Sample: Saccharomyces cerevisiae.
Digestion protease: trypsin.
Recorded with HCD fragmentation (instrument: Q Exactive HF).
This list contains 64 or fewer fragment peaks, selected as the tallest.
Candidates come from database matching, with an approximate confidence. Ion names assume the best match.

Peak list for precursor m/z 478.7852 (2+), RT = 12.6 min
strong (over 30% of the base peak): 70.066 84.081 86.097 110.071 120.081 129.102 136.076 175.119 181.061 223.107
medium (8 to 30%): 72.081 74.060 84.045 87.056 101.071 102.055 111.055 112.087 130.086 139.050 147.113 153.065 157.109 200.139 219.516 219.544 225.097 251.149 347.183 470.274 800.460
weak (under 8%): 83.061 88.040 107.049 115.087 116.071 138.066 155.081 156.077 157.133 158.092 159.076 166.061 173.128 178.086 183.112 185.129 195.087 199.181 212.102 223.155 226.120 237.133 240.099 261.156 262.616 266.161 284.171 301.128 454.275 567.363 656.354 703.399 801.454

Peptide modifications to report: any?
None to report.

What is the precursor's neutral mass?
955.556 Da [(m/z − 1.00728) × 2].

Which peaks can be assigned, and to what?
| m/z | ion |
|---|---|
| 175.119 | y1 +R |
| 703.399 | y6 |
| 800.460 | y7 +P |
| 454.275 | b4 |
| 567.363 | b5 +L |
| 157.109 | y1-18 |
| 158.092 | y1-17 |
| 237.133 | b2-17 |
| 470.274 | precursor-17^2 |
| 70.066 | imm P |
| 84.045 | imm Q-17 |
| 86.097 | imm L/I |
| 101.071 | imm Q |
| 112.087 | imm R-17 |

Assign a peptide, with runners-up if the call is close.
RPSLLSQR - 99%

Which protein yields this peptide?
Protein WHI3 (WHI3, P34761), residues 223 to 230.

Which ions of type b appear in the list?
b4 and b5.

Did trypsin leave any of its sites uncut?
None.